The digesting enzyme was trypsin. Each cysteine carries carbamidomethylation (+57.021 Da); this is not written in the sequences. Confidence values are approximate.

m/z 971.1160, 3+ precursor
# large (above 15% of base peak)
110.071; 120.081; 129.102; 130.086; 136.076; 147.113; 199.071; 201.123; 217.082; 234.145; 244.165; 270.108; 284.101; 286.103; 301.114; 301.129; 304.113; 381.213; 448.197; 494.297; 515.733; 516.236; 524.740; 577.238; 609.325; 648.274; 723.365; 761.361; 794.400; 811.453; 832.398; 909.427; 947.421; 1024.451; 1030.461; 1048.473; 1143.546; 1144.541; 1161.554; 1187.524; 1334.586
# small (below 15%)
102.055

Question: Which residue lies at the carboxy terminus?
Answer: Lysine, written K.

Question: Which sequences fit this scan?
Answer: YHFEALADTLISSEFYDDANDLFSK (confidence 0.99)

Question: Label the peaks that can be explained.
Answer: 102.055: imm E; 110.071: imm H; 120.081: imm F; 129.102: y1-H2O; 130.086: y1-NH3; 136.076: imm Y; 147.113: y1; 199.071: DT-H2O internal; 201.123: IS internal; 217.082: DT internal; 234.145: y2; 286.103: SSE-H2O internal; 301.114: DAN internal; 301.129: b2; 304.113: SSE internal; 381.213: y3; 448.197: b3; 494.297: y4; 515.733: b9-H2O(2+); 516.236: b9-H2O(2+) isotope; 524.740: b9(2+); 577.238: b4; 609.325: y5; 648.274: b5; 723.365: y6; 761.361: b6; 794.400: y7; 832.398: b7; 909.427: y8; 947.421: b8; 1024.451: y9; 1030.461: b9-H2O; 1048.473: b9; 1143.546: b10-H2O; 1144.541: b10-H2O isotope; 1161.554: b10; 1187.524: y10; 1334.586: y11

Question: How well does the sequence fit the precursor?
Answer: The error is +0.9 ppm relative to the theoretical m/z of 971.1151.

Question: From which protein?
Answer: Complement C8 alpha chain (C8a, D3ZWD6), residues 215 to 239.

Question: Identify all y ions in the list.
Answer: y1, y2, y3, y4, y5, y6, y7, y8, y9, y10 and y11.